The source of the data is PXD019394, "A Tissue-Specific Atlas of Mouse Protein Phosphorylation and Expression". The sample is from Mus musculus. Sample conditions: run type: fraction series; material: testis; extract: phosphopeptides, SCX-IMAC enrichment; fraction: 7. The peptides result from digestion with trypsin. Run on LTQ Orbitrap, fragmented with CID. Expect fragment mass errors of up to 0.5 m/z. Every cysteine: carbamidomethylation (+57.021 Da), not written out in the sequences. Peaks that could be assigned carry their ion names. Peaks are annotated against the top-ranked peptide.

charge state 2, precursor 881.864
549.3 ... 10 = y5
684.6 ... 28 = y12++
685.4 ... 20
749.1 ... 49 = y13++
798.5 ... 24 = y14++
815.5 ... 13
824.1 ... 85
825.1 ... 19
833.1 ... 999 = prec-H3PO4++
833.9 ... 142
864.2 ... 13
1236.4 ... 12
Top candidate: S(ph)VEMTEDDKVAESSR - 90%
PTMs: phosphorylation on S1
Monoisotopic mass: 1761.7128 Da
Bond coverage: 4 of 14
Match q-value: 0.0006
Protein match: Serine/threonine-protein kinase WNK3 (Wnk3, Q80XP9)
Taxon: Mus musculus
Neutral mass: 1761.713 Da